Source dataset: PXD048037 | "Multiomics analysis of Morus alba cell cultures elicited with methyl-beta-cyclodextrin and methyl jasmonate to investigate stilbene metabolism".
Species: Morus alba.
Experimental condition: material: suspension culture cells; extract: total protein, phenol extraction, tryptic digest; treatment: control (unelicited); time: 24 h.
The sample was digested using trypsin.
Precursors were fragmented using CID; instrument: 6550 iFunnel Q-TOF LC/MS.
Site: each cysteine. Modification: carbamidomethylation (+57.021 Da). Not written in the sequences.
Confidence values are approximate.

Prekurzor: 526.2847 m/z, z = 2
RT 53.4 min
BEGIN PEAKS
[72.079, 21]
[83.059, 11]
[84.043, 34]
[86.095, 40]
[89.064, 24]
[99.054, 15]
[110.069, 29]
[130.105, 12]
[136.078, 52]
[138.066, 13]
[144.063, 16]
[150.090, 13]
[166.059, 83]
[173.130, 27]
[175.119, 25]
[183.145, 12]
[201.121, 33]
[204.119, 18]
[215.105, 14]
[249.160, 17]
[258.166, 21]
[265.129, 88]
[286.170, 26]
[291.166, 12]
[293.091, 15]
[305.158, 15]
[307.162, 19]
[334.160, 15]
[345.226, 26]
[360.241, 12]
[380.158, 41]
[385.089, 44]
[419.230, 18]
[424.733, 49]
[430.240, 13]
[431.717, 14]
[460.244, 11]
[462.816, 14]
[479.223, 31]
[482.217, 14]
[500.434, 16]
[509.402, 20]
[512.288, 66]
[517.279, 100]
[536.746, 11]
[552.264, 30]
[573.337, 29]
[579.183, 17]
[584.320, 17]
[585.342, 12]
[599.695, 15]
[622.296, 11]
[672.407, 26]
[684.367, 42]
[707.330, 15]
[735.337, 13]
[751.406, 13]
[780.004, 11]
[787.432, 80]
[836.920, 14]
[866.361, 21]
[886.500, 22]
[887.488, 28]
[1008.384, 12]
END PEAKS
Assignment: (fo)-HVDVLDAVR 0.85; else something unlisted 0.15
PTMs: formylation on the N-terminus | Chemical formula: C45H74N14O15 | Theoretical neutral mass: 1050.5458 Da | Mass error: +8.6 ppm | Share of listed intensity explained: 41% | Bonds covered: 7 of 8 | Precursor neutral mass: 1050.555 Da
Peak annotations: 175.119 -> y_1 +R, 345.226 -> y_3 +AV, 460.244 -> y_4 +D, 573.337 -> y_5 +L, 672.407 -> y_6 +V, 787.432 -> y_7 +D, 886.500 -> y_8 +V, 166.059 -> b_1 +(fo)-H, 265.129 -> b_2 +V, 380.158 -> b_3 +D, 479.223 -> b_4 +V, 707.330 -> b_6 +LD, 138.066 -> a_1, 517.279 -> precursor-H2O++, 72.079 -> V immonium, 86.095 -> L/I immonium, 110.069 -> H immonium